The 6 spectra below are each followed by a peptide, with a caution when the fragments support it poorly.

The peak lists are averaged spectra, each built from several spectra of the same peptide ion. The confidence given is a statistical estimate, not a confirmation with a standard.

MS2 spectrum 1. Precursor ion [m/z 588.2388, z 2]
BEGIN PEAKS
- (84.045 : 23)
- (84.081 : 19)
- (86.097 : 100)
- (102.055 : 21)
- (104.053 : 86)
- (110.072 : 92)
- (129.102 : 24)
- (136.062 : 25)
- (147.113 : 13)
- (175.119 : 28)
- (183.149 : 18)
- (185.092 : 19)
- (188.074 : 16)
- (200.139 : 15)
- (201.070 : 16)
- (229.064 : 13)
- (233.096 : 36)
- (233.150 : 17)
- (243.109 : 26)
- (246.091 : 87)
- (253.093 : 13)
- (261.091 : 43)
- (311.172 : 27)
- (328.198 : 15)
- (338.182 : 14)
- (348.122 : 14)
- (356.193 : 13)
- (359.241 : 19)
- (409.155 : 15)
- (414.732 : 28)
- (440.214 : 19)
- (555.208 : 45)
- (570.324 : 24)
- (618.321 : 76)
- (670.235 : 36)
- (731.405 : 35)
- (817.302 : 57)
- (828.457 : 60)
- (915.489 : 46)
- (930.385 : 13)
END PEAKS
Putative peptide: MNIFDH(+79.97)YR, probability 99%
PTMs: phosphorylation on H6; Share of listed intensity explained: 45%; Bonds covered: 6 of 7; Protein's organism: Escherichia coli
Identified fragments: 86.097 imm(L/I), 104.053 imm(M), 110.072 imm(H), 175.119 y1, 229.064 b2-NH3, 246.091 b2, 338.182 y2, 409.155 y5++, 555.208 y3, 670.235 y4, 817.302 y5, 930.385 y6

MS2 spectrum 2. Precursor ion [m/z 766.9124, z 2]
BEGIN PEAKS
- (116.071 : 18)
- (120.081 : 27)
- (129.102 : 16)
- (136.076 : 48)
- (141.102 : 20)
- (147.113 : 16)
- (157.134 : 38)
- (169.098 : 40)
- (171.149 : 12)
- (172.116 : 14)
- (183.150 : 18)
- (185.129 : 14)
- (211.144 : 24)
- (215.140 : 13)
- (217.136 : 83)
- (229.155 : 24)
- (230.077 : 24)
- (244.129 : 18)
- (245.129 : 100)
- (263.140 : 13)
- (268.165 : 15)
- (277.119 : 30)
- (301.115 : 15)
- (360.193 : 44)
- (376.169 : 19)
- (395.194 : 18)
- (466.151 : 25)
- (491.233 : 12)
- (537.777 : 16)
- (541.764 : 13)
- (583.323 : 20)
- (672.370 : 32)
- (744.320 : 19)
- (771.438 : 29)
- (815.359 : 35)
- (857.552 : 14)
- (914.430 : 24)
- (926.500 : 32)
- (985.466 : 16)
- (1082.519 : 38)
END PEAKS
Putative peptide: MLNN(+0.98)AMSVVILAAGK, probability 35% / MLN(+0.98)NAMSVVILAAGK, probability 25%
Localization is not certain.
Identified fragments (first sequence): 129.102 y1-H2O, 147.113 y1, 217.136 a2, 245.129 b2, 301.115 NN(+0.98)A internal, 857.552 y9

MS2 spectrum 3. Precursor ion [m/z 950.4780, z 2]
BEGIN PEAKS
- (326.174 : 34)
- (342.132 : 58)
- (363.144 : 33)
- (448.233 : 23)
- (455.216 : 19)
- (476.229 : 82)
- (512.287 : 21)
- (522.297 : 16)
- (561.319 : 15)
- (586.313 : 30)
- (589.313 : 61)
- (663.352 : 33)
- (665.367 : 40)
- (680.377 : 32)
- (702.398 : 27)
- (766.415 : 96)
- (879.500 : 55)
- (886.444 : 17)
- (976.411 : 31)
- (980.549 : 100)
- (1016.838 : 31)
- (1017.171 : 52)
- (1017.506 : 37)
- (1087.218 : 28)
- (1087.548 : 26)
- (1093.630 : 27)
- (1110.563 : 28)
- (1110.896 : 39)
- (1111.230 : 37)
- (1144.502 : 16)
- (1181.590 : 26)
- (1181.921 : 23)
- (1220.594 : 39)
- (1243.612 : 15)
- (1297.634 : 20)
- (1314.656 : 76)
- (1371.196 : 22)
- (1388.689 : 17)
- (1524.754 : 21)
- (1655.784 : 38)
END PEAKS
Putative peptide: LNIGNPAPFGFDAPDEIL, probability 90%
PTMs: none; Share of listed intensity explained: 28%; Bonds covered: 5 of 17; Protein's organism: Escherichia coli
Identified fragments: 342.132 PDE internal, 455.216 PDEI internal, 512.287 b5, 586.313 y5, 663.352 b7-NH3, 680.377 b7, 1220.594 y11, 1243.612 b12, 1297.634 b13-NH3, 1314.656 b13, 1388.689 y13, 1655.784 b16

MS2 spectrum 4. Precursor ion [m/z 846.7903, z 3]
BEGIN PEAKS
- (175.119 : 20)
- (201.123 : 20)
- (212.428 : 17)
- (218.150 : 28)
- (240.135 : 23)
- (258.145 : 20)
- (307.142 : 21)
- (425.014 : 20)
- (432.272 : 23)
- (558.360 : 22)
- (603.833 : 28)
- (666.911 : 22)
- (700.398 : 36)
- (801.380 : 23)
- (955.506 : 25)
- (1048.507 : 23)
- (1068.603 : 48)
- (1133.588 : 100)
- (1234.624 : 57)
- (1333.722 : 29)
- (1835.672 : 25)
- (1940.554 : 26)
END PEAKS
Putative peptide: LSGASGKVPSAIHVTPEAYDGGLLAK, probability 90%
PTMs: none; Share of listed intensity explained: 54%; Bonds covered: 8 of 25; Protein's organism: Escherichia coli
Identified fragments: 201.123 b2, 218.150 y2, 240.135 b3-H2O, 258.145 b3, 558.360 y6, 700.398 b8, 1068.603 b12, 1133.588 y11, 1234.624 y12

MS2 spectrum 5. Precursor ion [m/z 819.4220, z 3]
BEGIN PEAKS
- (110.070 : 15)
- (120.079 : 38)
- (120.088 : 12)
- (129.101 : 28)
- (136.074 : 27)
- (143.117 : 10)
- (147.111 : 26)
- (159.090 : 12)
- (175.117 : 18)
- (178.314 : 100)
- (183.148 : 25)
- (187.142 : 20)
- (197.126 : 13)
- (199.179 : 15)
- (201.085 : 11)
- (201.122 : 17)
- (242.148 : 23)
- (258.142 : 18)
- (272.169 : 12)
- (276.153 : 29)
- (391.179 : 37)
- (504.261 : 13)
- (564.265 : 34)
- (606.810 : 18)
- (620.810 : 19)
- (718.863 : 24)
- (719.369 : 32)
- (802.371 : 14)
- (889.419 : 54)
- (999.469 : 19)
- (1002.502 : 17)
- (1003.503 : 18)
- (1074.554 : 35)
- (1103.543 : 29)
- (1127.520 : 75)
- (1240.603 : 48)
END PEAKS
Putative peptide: LQAGERDLDEIITIAGQELN(+0.98)EK, probability 90%
PTMs: deamidation on N20; Share of listed intensity explained: 55%; Bonds covered: 10 of 21; Protein's organism: Escherichia coli
Identified fragments: 129.101 y1-H2O, 147.111 y1, 242.148 b2, 258.142 y2-H2O, 276.153 y2, 391.179 y3, 504.261 y4, 564.265 b10++, 620.810 b11++, 718.863 b13-H2O++, 719.369 b13-H2O++ iso1, 889.419 y8, 1002.502 y9, 1003.503 y9 iso1, 1103.543 y10, 1127.520 b10, 1240.603 b11

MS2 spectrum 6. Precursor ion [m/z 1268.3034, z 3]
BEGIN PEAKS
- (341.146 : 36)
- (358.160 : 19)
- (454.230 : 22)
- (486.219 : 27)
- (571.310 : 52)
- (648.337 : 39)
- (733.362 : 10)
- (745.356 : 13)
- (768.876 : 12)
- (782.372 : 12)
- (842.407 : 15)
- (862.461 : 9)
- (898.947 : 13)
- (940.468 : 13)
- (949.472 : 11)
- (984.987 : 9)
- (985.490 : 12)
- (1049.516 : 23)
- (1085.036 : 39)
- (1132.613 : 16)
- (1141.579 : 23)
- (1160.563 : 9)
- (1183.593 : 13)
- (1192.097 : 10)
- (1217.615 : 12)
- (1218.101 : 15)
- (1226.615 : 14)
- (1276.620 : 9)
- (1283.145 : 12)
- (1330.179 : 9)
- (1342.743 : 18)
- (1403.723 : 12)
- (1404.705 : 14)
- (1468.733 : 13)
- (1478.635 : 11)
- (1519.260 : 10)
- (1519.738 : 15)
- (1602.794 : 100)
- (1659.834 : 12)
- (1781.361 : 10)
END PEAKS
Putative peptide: LSAC(+57.02)HNVLFTGHQAFLTAEALTSISQTTLQN(+0.98)LSN(+0.98)L, probability 90%
PTMs: carbamidomethylation on C4, deamidation on N31 and deamidation on N34; Share of listed intensity explained: 36%; Bonds covered: 11 of 34; Protein's organism: Escherichia coli
Identified fragments: 733.362 b13++, 768.876 b14++, 782.372 b7, 842.407 b15++, 898.947 b16++, 940.468 b17-H2O++, 949.472 b17++, 984.987 b18++, 985.490 b18++ iso1, 1049.516 b19++, 1085.036 b20++, 1141.579 b21++, 1192.097 b22++, 1226.615 b23-H2O++, 1283.145 b24-H2O++, 1403.723 y13-NH3, 1404.705 y13-NH3 iso1, 1519.738 b14-NH3

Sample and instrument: Taxonomy: Escherichia coli. Peptide fragmentation: HCD.